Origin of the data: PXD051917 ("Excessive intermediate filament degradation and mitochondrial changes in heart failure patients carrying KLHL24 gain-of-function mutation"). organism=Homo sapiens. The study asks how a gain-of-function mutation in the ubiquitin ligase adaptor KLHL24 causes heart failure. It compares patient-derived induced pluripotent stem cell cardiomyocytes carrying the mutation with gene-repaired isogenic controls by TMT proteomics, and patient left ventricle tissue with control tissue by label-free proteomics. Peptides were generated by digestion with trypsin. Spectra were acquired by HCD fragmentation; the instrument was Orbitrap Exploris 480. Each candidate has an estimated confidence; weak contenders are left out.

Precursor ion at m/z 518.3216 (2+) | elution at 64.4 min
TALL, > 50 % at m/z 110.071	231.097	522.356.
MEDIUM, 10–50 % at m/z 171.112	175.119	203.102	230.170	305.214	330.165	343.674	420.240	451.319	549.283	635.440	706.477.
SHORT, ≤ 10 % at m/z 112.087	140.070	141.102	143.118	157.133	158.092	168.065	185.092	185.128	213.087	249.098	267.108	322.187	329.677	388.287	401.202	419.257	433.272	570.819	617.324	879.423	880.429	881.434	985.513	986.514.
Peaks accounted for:
451.319 y1
522.356 y2
635.440 y3
706.477 y4
231.097 b2
330.165 b3
401.202 b4
213.087 b2-H2O
203.102 a2
143.118 VA-CO internal
157.133 AL-CO internal
171.112 VA internal
185.128 AL internal
305.214 intact tag
Best candidate: TEVALAK[+304.2071]
Match confidence: near certain, 98%
Modifications: a TMTpro tag on K7 | Theoretical neutral mass: 1034.6297 Da | Precursor error: -1.0 ppm | Backbone bonds with an ion: 5 of 6 | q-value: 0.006 | Source protein: Microtubule-associated protein 4 (MAP4, P27816) | Organism: Homo sapiens | Measured neutral mass: 1034.629 Da | Order not fixed by the main ion series: T1-E2